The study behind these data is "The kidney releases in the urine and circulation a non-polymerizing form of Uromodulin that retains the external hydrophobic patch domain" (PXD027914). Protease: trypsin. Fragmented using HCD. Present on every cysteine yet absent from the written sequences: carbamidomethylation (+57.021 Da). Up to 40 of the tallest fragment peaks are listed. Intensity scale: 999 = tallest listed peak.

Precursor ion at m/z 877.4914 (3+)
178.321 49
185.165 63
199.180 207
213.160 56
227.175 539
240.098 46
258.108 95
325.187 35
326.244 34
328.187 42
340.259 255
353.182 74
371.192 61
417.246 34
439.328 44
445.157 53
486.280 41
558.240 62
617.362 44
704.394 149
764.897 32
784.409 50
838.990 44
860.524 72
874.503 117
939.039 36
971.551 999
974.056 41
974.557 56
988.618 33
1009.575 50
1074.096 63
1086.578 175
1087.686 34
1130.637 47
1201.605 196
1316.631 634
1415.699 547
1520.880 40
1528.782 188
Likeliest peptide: EQIIEAAQAGVNGYVVKPFTALALK
Chance of being right: 65%
Could also be: EQIIEAAQAGVNGYVVKPFTAIALK 25%
These differ only by I and L, which have the same mass.
Interpreted peaks (first sequence):
178.321 49 ?
185.165 63 ?
199.180 207 ?
213.160 56 ?
227.175 539 ?
240.098 46 b2-H2O
258.108 95 b2
325.187 35 ?
326.244 34 ?
328.187 42 ?
340.259 255 ?
353.182 74 b3-H2O
371.192 61 b3
417.246 34 ?
439.328 44 ?
445.157 53 ?
486.280 41 ?
558.240 62 ?
617.362 44 ?
704.394 149 ?
764.897 32 ?
784.409 50 ?
838.990 44 y16++
860.524 72 y8
874.503 117 y17++
939.039 36 ?
971.551 999 ?
974.056 41 y19++
974.557 56 y19++ M+1
988.618 33 y9
1009.575 50 y20++
1074.096 63 y21++
1086.578 175 ?
1087.686 34 y10
1130.637 47 y22++
1201.605 196 ?
1316.631 634 ?
1415.699 547 ?
1520.880 40 y14
1528.782 188 ?
Looks chimeric with: ILIVDDDPGLSSLLER, 2+, precursor 877.98. Ions: b2 227.18, b3 340.26, y3 417.25, b4 439.33, y5 617.36, y6 704.39, b7 784.41, y9 971.55, y10 1086.58, y11 1201.61, y12 1316.63, y13 1415.70, y14 1528.78